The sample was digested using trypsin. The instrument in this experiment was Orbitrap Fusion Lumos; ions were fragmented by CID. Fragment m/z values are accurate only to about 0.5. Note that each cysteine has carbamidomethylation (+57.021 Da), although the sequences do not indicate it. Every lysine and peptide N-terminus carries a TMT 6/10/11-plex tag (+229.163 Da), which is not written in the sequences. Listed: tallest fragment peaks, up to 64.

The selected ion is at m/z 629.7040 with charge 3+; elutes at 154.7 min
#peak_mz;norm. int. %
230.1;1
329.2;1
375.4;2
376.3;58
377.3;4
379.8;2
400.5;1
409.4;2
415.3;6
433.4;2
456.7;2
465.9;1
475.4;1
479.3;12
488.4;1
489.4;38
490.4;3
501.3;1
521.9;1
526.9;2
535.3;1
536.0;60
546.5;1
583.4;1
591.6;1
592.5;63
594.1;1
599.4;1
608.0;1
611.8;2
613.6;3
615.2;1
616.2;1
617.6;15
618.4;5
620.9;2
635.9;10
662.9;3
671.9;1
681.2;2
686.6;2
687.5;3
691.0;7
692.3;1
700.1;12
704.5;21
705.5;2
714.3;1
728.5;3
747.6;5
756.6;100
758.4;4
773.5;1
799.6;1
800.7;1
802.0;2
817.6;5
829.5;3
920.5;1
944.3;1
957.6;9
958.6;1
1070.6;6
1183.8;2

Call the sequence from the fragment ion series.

The 3+ precursor at m/z 629.7040 corresponds to a neutral mass of 1886.090 Da.

Reading the y ions from the C-terminus, with water plus a proton (19.018) as the start:
y1 376.3: +357.3 = K(+229.16)
y2 489.4: +113.1 = L/I
y3 617.6: +128.2 = Q
y4 704.5: +86.9 = S
y5 817.6: +113.1 = L/I
Taking the last y ion from MH+ leaves 1069.5 = an unresolved gap

b ions in order from the N-terminus, measured from a proton (1.007):
b? 758.4: +757.4 = an unresolved gap
b? 829.5: +71.1 = A
b? 957.6: +128.1 = Q
b? 1070.6: +113.0 = L/I
b? 1183.8: +113.2 = L/I

What the steps support is <757.4>AQLLSQLK; they leave the rest open. Read L as L or I.

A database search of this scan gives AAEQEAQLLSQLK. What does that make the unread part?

(tmt)-AAEQE weighs 757.381, for the gap of 757.4.
Peptide mass: 1886.088 Da (calculated).

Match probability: 0.99
Assigned peaks: 756.6 b12(2+) | 592.5 b9(2+) | 536.0 b8(2+) | 376.3 y1 | 489.4 y2 | 704.5 y4 | 617.6 y3 | 700.1 b11(2+) | 479.3 b7(2+) | 635.9 b10(2+) | 957.6 b7 | 691.0 b11-H2O(2+) | 415.3 b6(2+) | 1070.6 b8 | 817.6 y5 | 747.6 b12-H2O(2+) | 758.4 b5 | 377.3 y1 isotope | 829.5 b6 | 687.5 y4-NH3 | 490.4 y2 isotope | 620.9 y9-H2O(2+) | 705.5 y4 isotope | 1183.8 b9 | 958.6 b7 isotope